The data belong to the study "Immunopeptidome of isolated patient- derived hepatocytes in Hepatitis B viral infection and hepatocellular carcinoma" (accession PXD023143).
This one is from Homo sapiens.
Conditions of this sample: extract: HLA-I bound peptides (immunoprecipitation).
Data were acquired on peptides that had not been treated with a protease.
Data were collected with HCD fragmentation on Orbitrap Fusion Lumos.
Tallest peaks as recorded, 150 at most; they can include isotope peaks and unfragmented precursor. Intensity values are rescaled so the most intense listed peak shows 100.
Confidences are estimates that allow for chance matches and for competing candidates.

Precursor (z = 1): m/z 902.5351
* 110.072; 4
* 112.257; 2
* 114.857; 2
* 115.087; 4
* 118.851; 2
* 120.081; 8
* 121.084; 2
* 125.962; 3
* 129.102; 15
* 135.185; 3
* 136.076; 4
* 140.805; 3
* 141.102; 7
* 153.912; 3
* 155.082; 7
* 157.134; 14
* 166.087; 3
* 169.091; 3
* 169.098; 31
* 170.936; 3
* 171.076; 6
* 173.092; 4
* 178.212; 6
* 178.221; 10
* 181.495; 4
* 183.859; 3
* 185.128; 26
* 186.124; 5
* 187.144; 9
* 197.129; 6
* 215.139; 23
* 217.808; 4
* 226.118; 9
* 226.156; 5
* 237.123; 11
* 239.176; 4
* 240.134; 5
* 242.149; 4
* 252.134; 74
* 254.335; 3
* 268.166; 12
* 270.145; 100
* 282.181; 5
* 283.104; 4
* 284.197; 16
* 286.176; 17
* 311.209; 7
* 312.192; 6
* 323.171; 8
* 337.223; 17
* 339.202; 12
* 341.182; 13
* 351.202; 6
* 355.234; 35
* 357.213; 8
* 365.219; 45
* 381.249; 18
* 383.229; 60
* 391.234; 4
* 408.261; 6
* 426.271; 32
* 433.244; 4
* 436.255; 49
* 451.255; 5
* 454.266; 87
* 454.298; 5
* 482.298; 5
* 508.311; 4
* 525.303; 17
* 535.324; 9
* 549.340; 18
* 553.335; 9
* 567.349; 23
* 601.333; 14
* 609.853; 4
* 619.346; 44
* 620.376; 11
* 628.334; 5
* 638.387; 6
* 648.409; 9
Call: ALVPATLAF (very strong)
Modifications: none | Chemical formula: C44H71N9O11 | Precursor mass error: +0.6 ppm | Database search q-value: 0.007 | Protein's organism: Homo sapiens | Order not shown by the fragments: A1-L2
Identified fragments:
* 166.087 = y1
* 237.123 = y2
* 451.255 = y4
* 619.346 = y6
* 185.128 = b2
* 284.197 = b3
* 381.249 = b4
* 553.335 = b6
* 433.244 = y4-H2O
* 601.333 = y6-H2O
* 535.324 = b6-H2O
* 648.409 = b7-H2O
* 157.134 = a2
* 120.081 = F immonium
* 121.084 = F immonium 13C